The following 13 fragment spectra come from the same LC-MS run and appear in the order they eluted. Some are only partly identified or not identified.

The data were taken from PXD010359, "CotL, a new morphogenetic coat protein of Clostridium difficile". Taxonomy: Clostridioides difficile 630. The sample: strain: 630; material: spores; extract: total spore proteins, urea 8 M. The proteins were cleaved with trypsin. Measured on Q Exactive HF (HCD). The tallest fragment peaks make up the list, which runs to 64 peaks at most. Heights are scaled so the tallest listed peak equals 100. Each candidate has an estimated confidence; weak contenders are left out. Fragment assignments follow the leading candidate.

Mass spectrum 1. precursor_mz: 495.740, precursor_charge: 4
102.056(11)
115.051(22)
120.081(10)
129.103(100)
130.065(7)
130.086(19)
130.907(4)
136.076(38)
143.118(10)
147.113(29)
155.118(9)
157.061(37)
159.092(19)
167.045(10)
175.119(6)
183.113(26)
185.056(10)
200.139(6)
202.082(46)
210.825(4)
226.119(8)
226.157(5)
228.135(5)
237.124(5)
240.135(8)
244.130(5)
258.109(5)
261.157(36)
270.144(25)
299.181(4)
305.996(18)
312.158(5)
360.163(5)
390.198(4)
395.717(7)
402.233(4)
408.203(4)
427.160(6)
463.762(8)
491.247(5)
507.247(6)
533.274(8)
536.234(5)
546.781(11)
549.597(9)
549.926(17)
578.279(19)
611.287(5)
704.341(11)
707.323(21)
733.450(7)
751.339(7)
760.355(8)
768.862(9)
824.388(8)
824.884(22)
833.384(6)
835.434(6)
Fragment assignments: y1 +K = 147.113; y2 +N = 261.157; y3 +E = 390.198; y4 +T = 491.247; y5 +S = 578.279; y6 +E = 707.323; y9 2+ +KEK = 546.781; y11 2+ +WE = 704.341; y12 2+ +E = 768.862; b2 +SN = 202.082; y1-H2O = 129.103; y1-NH3 = 130.086; y2-NH3 = 244.130; y4-H2O 2+ = 237.124; y12-NH3 2+ = 760.355; b2-NH3 = 185.056; Imm-E = 102.056; Imm-W = 159.092
First choice: SNIQEWEKEKESTENK with an M+1 precursor
Estimated probability: 0.98
Next best: none in contention
Mods: none
Intensity explained: 47%
Observed mass: 1978.931 Da (M+1 peak)
Order not fixed by the main ion series: S1-N2, I3-Q4, W6-E7, K8-K10

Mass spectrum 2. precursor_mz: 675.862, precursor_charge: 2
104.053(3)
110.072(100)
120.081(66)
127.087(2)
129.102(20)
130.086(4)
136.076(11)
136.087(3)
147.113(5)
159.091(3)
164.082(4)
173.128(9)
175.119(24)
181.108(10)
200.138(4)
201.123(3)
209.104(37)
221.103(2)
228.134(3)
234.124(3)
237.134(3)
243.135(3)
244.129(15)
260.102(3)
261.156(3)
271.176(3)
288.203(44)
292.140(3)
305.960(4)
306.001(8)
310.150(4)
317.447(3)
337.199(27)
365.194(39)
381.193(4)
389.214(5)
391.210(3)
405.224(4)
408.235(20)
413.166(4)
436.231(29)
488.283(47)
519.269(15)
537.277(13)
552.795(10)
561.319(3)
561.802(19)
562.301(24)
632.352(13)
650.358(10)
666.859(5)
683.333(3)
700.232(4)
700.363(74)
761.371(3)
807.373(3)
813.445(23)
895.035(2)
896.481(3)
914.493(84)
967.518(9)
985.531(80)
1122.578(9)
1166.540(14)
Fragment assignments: y1 +R = 175.119; y2 +I = 288.203; y4 +AE = 488.283; y6 +PD = 700.363; y7 +I = 813.445; y8 +T = 914.493; y9 +A = 985.531; y10 +H = 1122.578; y10 2+ = 561.802; b3 +AGV = 228.134; b4 +H = 365.194; b5 +A = 436.231; b6 +T = 537.277; b7 +I = 650.358; y2-NH3 = 271.176; y6-NH3 = 683.333; y8-H2O = 896.481; y9-H2O = 967.518; y10-H2O 2+ = 552.795; b6-H2O = 519.269; b7-H2O = 632.352; a3 = 200.138; a4 = 337.199; a5 = 408.235; internal HA-CO = 181.108; internal HA = 209.104; internal VH = 237.134; internal EI = 243.135; internal HAT-H2O = 292.140; internal HAT = 310.150; internal PDAE = 413.166; Imm-H = 110.072; y10 2+ M+1 = 562.301
First choice: AGVHATIPDAEIR with an M+1 precursor
Estimated probability: 0.99
Next best: none in contention
Mods: none
Intensity explained: 78%
Observed mass: 1349.709 Da (M+1 peak)
Order not fixed by the main ion series: A1-V3, P8-D9, A10-E11

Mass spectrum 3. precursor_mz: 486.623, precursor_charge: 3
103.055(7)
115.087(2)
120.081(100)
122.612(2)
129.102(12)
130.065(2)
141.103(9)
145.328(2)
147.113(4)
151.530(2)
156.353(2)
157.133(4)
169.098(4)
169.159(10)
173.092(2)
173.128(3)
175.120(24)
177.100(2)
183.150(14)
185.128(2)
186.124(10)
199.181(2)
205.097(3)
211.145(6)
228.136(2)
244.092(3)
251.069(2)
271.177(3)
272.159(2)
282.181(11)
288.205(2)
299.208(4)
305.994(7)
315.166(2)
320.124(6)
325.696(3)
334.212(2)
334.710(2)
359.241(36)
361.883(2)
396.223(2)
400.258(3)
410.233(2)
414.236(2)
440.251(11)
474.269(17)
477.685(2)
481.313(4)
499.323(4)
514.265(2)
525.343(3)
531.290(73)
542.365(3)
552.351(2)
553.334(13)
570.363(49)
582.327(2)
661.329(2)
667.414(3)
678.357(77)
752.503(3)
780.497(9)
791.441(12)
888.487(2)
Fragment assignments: y1 +R = 175.120; y2 +I = 288.205; y3 +A = 359.241; y4 +D = 474.269; y5 +G = 531.290; y6 +F = 678.357; y7 +L = 791.441; y7 2+ = 396.223; y8 +P = 888.487; b2 +(cam)-IK = 299.208; b3 +T = 400.258; b4 +V = 499.323; b5 +A = 570.363; b6 +P = 667.414; b6 2+ = 334.212; b7 +L = 780.497; y2-NH3 = 271.177; y5-NH3 = 514.265; y6-NH3 = 661.329; b2-NH3 = 282.181; b2-H2O 2+ = 141.103; b4-H2O = 481.313; b5-H2O = 552.351; b5-NH3 = 553.334; b6-NH3 2+ = 325.696; a5 = 542.365; a7 = 752.503; internal AI-CO = 157.133; internal AP = 169.098; internal PL-CO = 183.150; internal AI = 185.128; internal FG = 205.097; internal PL = 211.145; internal GDA = 244.092; internal TVA = 272.159; internal FGD = 320.124; Imm-F = 120.081
First choice: (cam)-IKTVAPLFGDAIR
Estimated probability: 0.50
Next best: IK(cam)TVAPLFGDAIR, probability 0.25
The peaks do not settle the modification site.
Observed mass: 1456.847 Da

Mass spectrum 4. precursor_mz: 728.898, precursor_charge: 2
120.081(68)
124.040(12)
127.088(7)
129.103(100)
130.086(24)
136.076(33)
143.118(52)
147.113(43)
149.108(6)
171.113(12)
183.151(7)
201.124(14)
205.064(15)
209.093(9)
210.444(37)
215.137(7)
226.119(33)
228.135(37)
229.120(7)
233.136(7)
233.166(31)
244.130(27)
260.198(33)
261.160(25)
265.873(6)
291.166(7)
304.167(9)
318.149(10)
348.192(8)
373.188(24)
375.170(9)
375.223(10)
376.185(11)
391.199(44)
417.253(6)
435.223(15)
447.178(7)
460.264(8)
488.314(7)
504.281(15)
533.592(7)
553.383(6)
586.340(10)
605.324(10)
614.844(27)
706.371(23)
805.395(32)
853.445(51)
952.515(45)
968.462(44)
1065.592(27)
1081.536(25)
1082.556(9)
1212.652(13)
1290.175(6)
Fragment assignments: y1 +K = 147.113; y3 +SG = 291.166; y4 +G = 348.192; y5 +S = 435.223; y7 +GL = 605.324; y8 +T = 706.371; y9 +F = 853.445; y10 +V = 952.515; y11 +I = 1065.592; y12 +F = 1212.652; b2 +DK = 244.130; b3 +F = 391.199; b4 +I = 504.281; y1-H2O = 129.103; y1-NH3 = 130.086; b2-H2O = 226.119; b3-H2O = 373.188; internal GL-CO = 143.118; internal GL = 171.113; internal LS = 201.124; internal FI-CO = 233.166; internal FI = 261.160; Imm-F = 120.081
First choice: DKFIVFTGLSGSGK with an M+1 precursor
Estimated probability: 0.99
Next best: none in contention
Mods: none
Intensity explained: 60%
Observed mass: 1455.781 Da (M+1 peak)
Order not fixed by the main ion series: D1-K2, G8-L9, S12-G13

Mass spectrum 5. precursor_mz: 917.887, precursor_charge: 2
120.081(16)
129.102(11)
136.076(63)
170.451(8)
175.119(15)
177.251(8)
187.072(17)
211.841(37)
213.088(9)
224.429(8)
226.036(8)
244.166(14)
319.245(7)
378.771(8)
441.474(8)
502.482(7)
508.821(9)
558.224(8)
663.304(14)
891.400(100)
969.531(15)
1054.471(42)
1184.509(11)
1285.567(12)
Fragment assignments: y1 +R = 175.119; y5 = 663.304; y7 +PM = 891.400; y8 +Y = 1054.471; b2 +GE = 187.072; Imm-F = 120.081; Imm-Y = 136.076
First choice: GESFETEYPMPEFDR with an M+1 precursor
Estimated probability: 0.90
Next best: none in contention
Mods: none
Intensity explained: 59%
Observed mass: 1833.759 Da (M+1 peak)
Order not fixed by the main ion series: G1-E2, S3-E7, P9-M10, P11-D14

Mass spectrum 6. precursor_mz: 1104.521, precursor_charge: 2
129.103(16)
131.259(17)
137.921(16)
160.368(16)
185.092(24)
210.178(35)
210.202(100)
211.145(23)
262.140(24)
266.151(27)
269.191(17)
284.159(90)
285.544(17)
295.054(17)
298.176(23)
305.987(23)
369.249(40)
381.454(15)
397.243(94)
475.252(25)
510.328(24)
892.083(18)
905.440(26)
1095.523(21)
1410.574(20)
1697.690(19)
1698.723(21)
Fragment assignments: y2 +DK = 262.140; y4 +NV = 475.252; y8 = 905.440; y12 = 1410.574; y15 +SEA = 1697.690; b2 +IP = 211.145; b3 +S = 298.176; b4 +V = 397.243; b5 +I = 510.328; y1-H2O = 129.103; a4 = 369.249; internal PSV-H2O = 266.151; internal PSV = 284.159
First choice: IPSVISEATEN(deam)C(cam)PFGENVDK with an M+1 precursor
Estimated probability: 0.80
Next best: IPSVISEATENC(cam)PFGENVDK with an M+2 precursor, probability 0.10
A deamidated peptide is hard to tell from a heavier isotope of the unmodified one.
Observed mass: 2207.027 Da (M+1 peak)

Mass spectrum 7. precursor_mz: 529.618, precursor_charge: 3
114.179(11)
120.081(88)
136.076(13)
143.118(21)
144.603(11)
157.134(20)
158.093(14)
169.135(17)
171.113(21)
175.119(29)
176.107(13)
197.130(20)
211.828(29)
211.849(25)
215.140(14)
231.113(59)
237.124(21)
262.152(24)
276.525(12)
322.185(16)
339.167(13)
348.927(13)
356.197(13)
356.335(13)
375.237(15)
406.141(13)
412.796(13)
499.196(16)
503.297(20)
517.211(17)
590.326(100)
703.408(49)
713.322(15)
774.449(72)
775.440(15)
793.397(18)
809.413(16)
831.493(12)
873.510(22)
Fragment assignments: y1 +R = 175.119; y2 +S = 262.152; y3 +L = 375.237; y4 +Q = 503.297; y5 +S = 590.326; y6 +L = 703.408; y7 +A = 774.449; y8 +V = 873.510; b4 = 517.211; b6 +PV = 713.322; y1-NH3 = 158.093; b3-H2O = 339.167; b4-H2O = 499.196; a2 = 215.140; internal VA-CO = 143.118; internal PV-CO = 169.135; internal VA = 171.113; internal PV = 197.130
First choice: ELNC(cam)PVVALSQLSR with an M+1 precursor
Estimated probability: 0.99
Next best: none in contention
Mods: carbamidomethylation on C4
Intensity explained: 53%
Observed mass: 1585.832 Da (M+1 peak)
Order not fixed by the main ion series: E1-C4, P5-V6

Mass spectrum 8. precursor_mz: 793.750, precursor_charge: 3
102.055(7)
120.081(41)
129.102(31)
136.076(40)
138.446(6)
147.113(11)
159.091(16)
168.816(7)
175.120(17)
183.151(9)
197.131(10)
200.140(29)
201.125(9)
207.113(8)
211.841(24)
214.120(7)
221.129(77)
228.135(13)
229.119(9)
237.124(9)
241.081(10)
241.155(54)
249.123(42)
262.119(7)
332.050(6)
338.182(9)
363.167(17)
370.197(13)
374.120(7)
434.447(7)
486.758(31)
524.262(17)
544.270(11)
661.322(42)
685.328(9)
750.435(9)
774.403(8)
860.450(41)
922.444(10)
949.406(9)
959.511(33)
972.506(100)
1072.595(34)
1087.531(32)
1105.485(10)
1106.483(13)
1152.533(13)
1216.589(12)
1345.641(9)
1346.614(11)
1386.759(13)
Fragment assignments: y1 +K = 147.113; y7 = 860.450; y8 +V = 959.511; y9 +I = 1072.595; y12 +SNI = 1386.759; y13 2+ +L = 750.435; b2 +TF = 249.123; b3 +N = 363.167; y1-H2O = 129.102; a2 = 221.129; Imm-E = 102.055; Imm-F = 120.081
First choice: TFNLAGM(ox)QLSNIIVNNDELKK with an M+1 precursor
Estimated probability: 0.90
Next best: none in contention
Mods: oxidation on M7
Intensity explained: 35%
Observed mass: 2378.228 Da (M+1 peak)
Order not fixed by the main ion series: T1-F2, L4-Q8, S10-I12, N15-K20

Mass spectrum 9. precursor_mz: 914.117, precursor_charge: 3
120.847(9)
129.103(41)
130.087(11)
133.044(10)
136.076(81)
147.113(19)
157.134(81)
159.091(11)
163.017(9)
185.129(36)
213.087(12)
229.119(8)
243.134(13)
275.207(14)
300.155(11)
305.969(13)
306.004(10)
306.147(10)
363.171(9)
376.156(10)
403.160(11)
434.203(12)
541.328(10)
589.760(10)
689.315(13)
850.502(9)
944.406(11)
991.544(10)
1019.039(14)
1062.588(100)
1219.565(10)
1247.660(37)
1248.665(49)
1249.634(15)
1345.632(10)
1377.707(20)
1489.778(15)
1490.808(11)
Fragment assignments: y1 +K = 147.113; y2 +K = 275.207; y7 = 850.502; y9 +PD = 1062.588; y11 +GQ = 1247.660; y13 +LE = 1489.778; b2 +AL = 185.129; b3 +D = 300.155; b9 = 944.406; y1-H2O = 129.103; y1-NH3 = 130.087; b13-NH3 = 1345.632; a2 = 157.134; internal PD = 213.087; internal LD = 229.119; internal EI = 243.134; internal PDYLEA = 689.315; Imm-C(cam) = 133.044; Imm-Y = 136.076; y11 M+1 = 1248.665
First choice: ALDNC(cam)EIGAYAALEGQPDYLEAVKK with an M+2 precursor
Estimated probability: 0.90
Next best: none in contention
Mods: carbamidomethylation on C5
Intensity explained: 74%
Observed mass: 2739.329 Da (M+2 peak)
Order not fixed by the main ion series: A1-L2, N4-A9, Y10-A12, L13-E14, G15-Q16, P17-D18, Y19-V23

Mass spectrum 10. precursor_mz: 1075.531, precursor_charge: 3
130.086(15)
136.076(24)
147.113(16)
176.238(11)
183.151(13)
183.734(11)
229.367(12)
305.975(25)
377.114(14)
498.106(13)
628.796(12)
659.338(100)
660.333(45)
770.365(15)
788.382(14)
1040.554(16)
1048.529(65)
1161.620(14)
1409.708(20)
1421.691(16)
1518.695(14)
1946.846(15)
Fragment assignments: y1 +K = 147.113; y6 = 659.338; y7 +E = 788.382; y9 +FL = 1048.529; y10 +I = 1161.620; b9 = 1040.554; y1-NH3 = 130.086; y7-H2O = 770.365
First choice: IKLDDEVQVSETASSMGGSQIFLEPGETQK with an M+1 precursor
Estimated probability: 0.60
Next best: none in contention
Observed mass: 3223.571 Da (M+1 peak)

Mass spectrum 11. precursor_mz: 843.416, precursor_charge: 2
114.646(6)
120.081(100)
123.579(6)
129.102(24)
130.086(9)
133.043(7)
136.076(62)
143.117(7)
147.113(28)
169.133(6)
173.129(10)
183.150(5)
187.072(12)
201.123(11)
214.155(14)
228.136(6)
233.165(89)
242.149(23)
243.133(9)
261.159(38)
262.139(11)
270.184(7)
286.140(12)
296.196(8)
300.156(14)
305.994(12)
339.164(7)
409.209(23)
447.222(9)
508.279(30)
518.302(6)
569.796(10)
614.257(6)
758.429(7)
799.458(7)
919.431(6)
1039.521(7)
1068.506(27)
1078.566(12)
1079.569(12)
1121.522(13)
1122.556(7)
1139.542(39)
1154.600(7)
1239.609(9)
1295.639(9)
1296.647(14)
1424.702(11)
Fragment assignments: y1 +K = 147.113; y2 +D = 262.139; y3 +F = 409.209; y4 +V = 508.279; y9 = 1068.506; y10 +A = 1139.542; y12 +GV = 1295.639; b2 +FL = 261.159; b4 +EG = 447.222; y1-H2O = 129.102; y1-NH3 = 130.086; y10-H2O = 1121.522; a2 = 233.165; internal EG = 187.072; internal GVA = 228.136; internal LE = 243.133; internal EGV = 286.140; internal LEG = 300.156; Imm-F = 120.081; Imm-C(cam) = 133.043; y12 M+1 = 1296.647
First choice: FLEGVAC(cam)ADTIVFDK with an M+1 precursor
Estimated probability: 0.99
Next best: none in contention
Mods: carbamidomethylation on C7
Intensity explained: 64%
Observed mass: 1684.817 Da (M+1 peak)
Order not fixed by the main ion series: F1-L2, C7-I11

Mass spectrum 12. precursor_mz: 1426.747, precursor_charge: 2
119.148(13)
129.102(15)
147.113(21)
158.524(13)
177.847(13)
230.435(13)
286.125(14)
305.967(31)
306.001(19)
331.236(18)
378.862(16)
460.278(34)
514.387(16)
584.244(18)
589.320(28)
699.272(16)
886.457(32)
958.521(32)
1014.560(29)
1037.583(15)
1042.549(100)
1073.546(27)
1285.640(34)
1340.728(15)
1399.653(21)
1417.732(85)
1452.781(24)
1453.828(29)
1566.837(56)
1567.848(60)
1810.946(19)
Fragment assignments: y1 +K = 147.113; y3 +AL = 331.236; y4 +E = 460.278; y5 +E = 589.320; y9 = 958.521; y10 +D = 1073.546; y12 +PD = 1285.640; y13 +N = 1399.653; b8 = 886.457; b10 +GV = 1042.549; b14 = 1452.781; b15 +N = 1566.837; y1-H2O = 129.102; a10 = 1014.560; p-NH3 2+ = 1417.732; b15 M+1 = 1567.848
First choice: ETGTLIRDGVPSILNPDDANALEEALK with an M+1 precursor
Estimated probability: 0.90
Next best: none in contention
Mods: none
Intensity explained: 70%
Observed mass: 2851.479 Da (M+1 peak)
Order not fixed by the main ion series: E1-D8, G9-V10, P11-L14, P16-D17, A19-L22, A25-L26

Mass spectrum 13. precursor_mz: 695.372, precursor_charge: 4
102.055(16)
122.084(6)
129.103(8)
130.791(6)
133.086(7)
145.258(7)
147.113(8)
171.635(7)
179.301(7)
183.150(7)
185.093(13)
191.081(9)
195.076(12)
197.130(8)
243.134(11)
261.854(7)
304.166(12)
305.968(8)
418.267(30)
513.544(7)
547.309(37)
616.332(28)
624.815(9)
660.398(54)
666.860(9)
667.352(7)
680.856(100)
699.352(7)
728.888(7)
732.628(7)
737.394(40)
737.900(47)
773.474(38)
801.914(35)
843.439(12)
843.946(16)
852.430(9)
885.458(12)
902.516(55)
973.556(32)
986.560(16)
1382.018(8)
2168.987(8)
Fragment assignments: y1 +K = 147.113; y4 +TGI = 418.267; y5 +E = 547.309; y6 +L = 660.398; y7 +I = 773.474; y8 +E = 902.516; y9 +A = 973.556; b11 2+ = 616.332; b12 2+ +E = 680.856; b13 2+ +L = 737.394; b14 2+ +E = 801.914; b15 2+ +T = 852.430; y1-H2O = 129.103; b13-NH3 2+ = 728.888; b15-H2O 2+ = 843.439; a2 = 183.150; internal EL = 243.134; Imm-E = 102.055; b13 2+ M+1 = 737.900; b15-H2O 2+ M+1 = 843.946
First choice: LPIHRPAPAYDELETTAEILETGIK with an M+1 precursor
Estimated probability: 0.99
Next best: none in contention
Mods: none
Intensity explained: 75%
Observed mass: 2777.459 Da (M+1 peak)
Order not fixed by the main ion series: L1-D11, T22-I24